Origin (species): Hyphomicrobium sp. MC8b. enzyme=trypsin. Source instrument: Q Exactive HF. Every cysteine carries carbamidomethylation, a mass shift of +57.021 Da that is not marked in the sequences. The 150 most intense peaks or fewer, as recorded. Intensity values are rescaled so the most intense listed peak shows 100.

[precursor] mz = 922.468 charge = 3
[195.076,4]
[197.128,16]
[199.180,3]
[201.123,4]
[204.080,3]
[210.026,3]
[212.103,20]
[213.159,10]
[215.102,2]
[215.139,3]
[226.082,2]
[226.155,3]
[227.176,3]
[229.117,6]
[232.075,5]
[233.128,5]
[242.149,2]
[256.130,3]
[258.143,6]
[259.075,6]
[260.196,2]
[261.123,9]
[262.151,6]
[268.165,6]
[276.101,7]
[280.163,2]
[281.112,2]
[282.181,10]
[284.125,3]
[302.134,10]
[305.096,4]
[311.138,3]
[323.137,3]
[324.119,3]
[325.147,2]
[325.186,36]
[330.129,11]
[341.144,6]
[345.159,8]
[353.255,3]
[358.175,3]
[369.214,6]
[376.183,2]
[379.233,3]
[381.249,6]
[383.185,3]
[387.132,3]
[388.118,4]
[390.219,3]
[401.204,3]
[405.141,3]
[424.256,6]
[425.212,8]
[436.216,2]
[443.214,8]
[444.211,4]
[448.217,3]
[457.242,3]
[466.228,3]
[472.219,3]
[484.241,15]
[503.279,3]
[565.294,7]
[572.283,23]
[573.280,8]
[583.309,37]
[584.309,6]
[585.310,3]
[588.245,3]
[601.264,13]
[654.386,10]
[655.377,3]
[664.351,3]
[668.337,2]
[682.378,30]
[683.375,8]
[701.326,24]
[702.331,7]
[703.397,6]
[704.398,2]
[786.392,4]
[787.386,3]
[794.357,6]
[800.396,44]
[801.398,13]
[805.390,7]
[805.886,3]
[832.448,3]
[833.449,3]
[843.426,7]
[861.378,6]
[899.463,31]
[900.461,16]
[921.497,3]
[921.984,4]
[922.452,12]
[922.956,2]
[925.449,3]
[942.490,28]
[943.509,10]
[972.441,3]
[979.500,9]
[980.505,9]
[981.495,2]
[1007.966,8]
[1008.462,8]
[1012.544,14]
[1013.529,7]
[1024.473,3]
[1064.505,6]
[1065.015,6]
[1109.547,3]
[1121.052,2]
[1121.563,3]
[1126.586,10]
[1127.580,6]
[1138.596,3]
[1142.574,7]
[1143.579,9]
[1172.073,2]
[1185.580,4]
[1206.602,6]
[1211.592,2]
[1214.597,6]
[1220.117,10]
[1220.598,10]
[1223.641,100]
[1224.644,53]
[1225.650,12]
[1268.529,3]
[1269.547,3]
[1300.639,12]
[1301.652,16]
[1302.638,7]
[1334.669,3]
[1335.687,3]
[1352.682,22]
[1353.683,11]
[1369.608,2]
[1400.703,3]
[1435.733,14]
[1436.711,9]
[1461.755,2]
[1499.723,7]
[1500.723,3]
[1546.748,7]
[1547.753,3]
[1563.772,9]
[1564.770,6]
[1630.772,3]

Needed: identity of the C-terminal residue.
Arginine (R)

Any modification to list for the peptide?
Yep: oxidation on M13.

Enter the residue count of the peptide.
Number of residues: 24.

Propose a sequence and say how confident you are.
VPALSDVPYPVQM(ox)EPNLVVEFYSR
Match probability: 0.99
Could also be: none

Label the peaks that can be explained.
197.128 b2 | 201.123 int(LS) | 212.103 int(PN) | 213.159 int(LV) | 215.102 int(DV) | 229.117 int(VE) | 233.128 int(PY-CO) | 261.123 int(PY) | 262.151 y2 | 268.165 b3 | 276.101 int(QM(ox)) | 282.181 int(PAL) | 284.125 int(SDV-H2O) | 302.134 int(SDV) | 311.138 int(FY) | 323.137 int(EPN-H2O) | 325.186 int(PVQ) | 341.144 int(EPN) | 353.255 a4 | 358.175 int(PYP) | 369.214 int(PALS) | 381.249 b4 | 387.132 int(QM(ox)E-H2O) | 405.141 int(QM(ox)E) | 424.256 int(PNLV) | 425.212 y3 | 457.242 int(VPYP) | 472.219 int(PVQM(ox)) | 484.241 int(PALSD) | 565.294 b6-H2O | 572.283 y4 | 583.309 b6 | 584.309 b6 isotope | 585.310 b6 2nd isotope | 601.264 int(PVQM(ox)E) | 654.386 a7 | 668.337 y11-NH3^2 | 682.378 b7 | 683.375 b7 isotope | 701.326 y5 | 702.331 y5 isotope | 800.396 y6 | 801.398 y6 isotope | 805.390 y13-H2O^2 | 805.886 y13-H2O^2 isotope | 899.463 y7 | 900.461 y7 isotope | 942.490 b9 | 1012.544 y8 | 1126.586 y9 | 1127.580 y9 isotope | 1223.641 y10 | 1224.644 y10 isotope | 1225.650 y10 2nd isotope | 1334.669 y11-H2O | 1352.682 y11 | 1353.683 y11 isotope | 1499.723 y12 | 1500.723 y12 isotope | 1563.772 y13-CH4SO | 1564.770 y13-CH4SO isotope